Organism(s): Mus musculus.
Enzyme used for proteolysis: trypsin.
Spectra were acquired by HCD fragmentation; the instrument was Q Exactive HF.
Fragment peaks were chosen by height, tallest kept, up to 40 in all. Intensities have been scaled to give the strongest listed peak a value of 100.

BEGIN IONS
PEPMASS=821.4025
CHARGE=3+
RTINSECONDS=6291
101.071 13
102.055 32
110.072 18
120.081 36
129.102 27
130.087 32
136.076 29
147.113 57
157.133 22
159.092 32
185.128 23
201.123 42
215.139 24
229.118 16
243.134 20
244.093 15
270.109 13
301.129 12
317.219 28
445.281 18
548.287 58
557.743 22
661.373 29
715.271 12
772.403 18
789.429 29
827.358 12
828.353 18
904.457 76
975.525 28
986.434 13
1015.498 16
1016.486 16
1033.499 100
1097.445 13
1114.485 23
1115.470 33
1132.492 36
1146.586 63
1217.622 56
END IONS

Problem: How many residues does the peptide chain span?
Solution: Peptide length = 22 residues.

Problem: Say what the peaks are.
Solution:
147.11: y1
317.22: y3
445.28: y4
548.29: y5
661.37: y6
789.43: y7
904.46: y8
1033.50: y9
1146.59: y10
1217.62: y11
301.13: b2
1132.49: b10
129.10: y1-H2O
130.09: y1-NH3
772.40: y7-NH3
1015.50: y9-H2O
715.27: b6-NH3
828.35: b7-NH3
1114.49: b10-H2O
1115.47: b10-NH3
157.13: int IA-CO
185.13: int IA
215.14: int TL
243.13: int EI
244.09: int DQ
101.07: Q immonium
102.06: E immonium
159.09: W immonium

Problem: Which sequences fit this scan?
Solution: WNTDNTLGTEIAIEDQICQGLK
Confidence in the match: 99%

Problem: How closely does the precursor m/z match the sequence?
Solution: Using the theoretical m/z of 821.4004, one obtains an error of +2.5 ppm.

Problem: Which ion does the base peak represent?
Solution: m/z 1033.499, ion y9, the last 9 residues (EDQICQGLK), charge 1+.

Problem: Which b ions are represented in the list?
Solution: b2 and b10.